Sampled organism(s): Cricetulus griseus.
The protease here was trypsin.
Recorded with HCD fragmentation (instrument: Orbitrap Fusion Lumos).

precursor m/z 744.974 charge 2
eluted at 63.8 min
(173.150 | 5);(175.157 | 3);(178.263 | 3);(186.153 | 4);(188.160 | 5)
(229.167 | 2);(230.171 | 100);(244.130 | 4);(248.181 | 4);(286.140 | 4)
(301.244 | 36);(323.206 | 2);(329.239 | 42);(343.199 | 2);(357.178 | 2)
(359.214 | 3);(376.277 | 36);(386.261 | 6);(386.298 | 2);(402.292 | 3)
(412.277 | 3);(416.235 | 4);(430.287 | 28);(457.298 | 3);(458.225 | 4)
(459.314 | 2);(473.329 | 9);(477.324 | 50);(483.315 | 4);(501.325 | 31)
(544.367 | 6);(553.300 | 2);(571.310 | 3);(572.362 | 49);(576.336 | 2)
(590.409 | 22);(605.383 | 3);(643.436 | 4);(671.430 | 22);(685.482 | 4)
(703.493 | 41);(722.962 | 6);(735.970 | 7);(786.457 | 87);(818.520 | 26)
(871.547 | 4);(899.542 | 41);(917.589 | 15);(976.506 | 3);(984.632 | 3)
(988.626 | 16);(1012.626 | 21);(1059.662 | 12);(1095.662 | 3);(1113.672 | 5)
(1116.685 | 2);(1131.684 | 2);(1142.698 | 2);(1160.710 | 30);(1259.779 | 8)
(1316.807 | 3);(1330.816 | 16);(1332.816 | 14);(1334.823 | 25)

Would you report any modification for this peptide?
Modified: yes (a TMT 6/10/11-plex tag on the N-terminus and a TMT 6/10/11-plex tag on K10).

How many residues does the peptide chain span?
Residue count: 10.

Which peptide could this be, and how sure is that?
[+229.1629]-VTAAVDLITK[+229.1629] (99%)

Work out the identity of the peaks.
376.277 y(1); 477.324 y(2); 590.409 y(3); 703.493 y(4); 818.520 y(5); 917.589 y(6); 988.626 y(7); 1059.662 y(8); 1160.710 y(9); 329.239 b(1); 430.287 b(2); 501.325 b(3); 572.362 b(4); 671.430 b(5); 786.457 b(6); 899.542 b(7); 1012.626 b(8); 1113.672 b(9); 459.314 y(2)-H2O; 685.482 y(4)-H2O; 1142.698 y(9)-H2O; 412.277 b(2)-H2O; 483.315 b(3)-H2O; 1095.662 b(9)-H2O; 301.244 a(1); 402.292 a(2); 473.329 a(3); 544.367 a(4); 643.436 a(5); 871.547 a(7); 984.632 a(8); 735.970 parent-H2O^2; 244.130 internal TAA; 286.140 internal AVD; 343.199 internal TAAV; 357.178 internal AAVD; 230.171 intact tag